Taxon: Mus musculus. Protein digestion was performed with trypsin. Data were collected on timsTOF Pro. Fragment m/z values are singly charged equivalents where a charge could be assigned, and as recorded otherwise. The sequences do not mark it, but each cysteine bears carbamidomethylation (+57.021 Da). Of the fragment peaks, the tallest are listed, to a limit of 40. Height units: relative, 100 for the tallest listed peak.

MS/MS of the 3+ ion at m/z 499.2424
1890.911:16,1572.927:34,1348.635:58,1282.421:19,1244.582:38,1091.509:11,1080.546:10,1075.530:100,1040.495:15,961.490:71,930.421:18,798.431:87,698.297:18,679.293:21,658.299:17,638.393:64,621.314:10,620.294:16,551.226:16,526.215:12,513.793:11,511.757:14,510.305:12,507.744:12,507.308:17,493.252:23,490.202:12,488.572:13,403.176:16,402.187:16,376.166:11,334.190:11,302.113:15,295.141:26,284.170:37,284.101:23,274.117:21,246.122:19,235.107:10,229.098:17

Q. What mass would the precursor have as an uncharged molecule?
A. From (m/z − 1.00728) × 3 we get 1494.705 Da.

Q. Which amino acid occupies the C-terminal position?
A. Lysine (K)

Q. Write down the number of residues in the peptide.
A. Number of residues: 11.

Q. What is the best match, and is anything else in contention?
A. {"FSWNYCLQIHK": 0.99}

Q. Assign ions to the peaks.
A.
235.107	b2
246.122	internal-SW-CO
274.117	internal-SW
284.170	y2
403.176	b3-H2O
551.226	internal-SWNY
638.393	y5
698.297	b5
798.431	y6
961.490	y7
1075.530	y8
1244.582	y9-NH3
1348.635	y10

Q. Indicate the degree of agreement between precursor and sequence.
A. The m/z should be 499.2432 in theory, so the error is -1.6 ppm.